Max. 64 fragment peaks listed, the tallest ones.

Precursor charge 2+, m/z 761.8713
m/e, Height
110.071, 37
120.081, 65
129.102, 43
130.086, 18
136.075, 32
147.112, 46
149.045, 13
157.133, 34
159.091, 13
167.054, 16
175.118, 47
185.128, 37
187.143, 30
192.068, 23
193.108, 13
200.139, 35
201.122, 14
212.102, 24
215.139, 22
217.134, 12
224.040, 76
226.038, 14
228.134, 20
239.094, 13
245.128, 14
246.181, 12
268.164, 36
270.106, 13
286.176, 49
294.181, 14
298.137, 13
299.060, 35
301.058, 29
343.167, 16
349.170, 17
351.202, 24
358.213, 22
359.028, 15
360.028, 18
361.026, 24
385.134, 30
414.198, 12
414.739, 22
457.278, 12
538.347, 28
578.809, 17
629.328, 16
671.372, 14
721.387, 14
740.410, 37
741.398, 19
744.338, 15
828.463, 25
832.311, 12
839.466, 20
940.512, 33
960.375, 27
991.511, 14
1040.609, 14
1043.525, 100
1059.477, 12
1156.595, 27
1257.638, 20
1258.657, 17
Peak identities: y1+ +K at 147.11, y2+ +F at 294.18, y3+ +G at 351.20, y7+ at 828.46, y7++ at 414.74, b3+ +[Gln->pyro-Glu]-QSA at 270.11, b4+ +D at 385.13, b7+ +FYH at 832.31, b8+ +Q at 960.38, y1-H2O+ at 129.10, y1-NH3+ at 130.09, immonium H at 110.07, immonium F at 120.08, immonium Y at 136.08
Assignment: [Gln->pyro-Glu]-QSADFYHQVLGFK
Assignment confidence: 99%
Modifications: cyclisation to pyroglutamate on the N-terminus
Calculated monoisotopic mass: 1521.7252 Da
Bond coverage: 8 of 12
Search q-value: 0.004
Observed mass: 1521.728 Da
Residues the ladder does not order: Q1-A3, F5-Y6, V9-L10

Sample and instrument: Protein cleavage by trypsin. Run on Q Exactive HF.